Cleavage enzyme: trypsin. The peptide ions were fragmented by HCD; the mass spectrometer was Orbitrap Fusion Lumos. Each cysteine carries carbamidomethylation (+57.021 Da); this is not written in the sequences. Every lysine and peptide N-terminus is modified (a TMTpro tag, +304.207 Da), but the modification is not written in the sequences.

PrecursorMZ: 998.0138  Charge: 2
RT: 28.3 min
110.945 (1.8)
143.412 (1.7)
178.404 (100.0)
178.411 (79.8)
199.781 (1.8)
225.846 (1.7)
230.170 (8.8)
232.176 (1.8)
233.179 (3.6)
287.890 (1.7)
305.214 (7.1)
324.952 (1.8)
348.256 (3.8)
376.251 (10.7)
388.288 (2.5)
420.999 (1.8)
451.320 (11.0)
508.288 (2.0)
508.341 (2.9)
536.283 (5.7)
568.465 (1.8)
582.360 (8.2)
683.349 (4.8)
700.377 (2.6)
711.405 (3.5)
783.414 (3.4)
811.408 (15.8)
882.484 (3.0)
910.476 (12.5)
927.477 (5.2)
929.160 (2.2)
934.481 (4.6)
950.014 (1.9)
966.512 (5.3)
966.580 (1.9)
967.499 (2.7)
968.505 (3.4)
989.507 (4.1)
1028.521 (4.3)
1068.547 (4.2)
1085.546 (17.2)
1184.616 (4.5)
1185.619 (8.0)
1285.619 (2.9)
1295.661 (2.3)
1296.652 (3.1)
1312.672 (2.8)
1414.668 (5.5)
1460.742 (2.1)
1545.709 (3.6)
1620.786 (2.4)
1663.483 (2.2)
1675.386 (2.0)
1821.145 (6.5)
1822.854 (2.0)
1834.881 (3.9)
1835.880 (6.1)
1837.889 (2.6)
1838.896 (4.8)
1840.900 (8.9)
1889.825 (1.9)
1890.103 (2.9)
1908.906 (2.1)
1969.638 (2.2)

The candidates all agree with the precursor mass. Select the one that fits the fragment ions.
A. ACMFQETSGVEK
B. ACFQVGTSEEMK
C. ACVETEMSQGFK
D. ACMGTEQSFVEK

Choice B (ACFQVGTSEEMK). Matching the b and y ions to the spectrum gives 3 for A, 15 for B, 3 for C and 3 for D.

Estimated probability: 0.99
Fragment annotation: y1 +K = 451.320 | y2 +M = 582.360 | y3 +E = 711.405 | y5 +SE = 927.477 | y6 +T = 1028.521 | y7 +G = 1085.546 | y8 +V = 1184.616 | y9 +Q = 1312.672 | b1 +A = 376.251 | b2 +C = 536.283 | b3 +F = 683.349 | b4 +Q = 811.408 | b5 +V = 910.476 | b6 +G = 967.499 | b7 +T = 1068.547 | a1 = 348.256 | a2 = 508.288 | a4 = 783.414 | a5 = 882.484 | p-NH3^2+ = 989.507 | whole tag = 305.214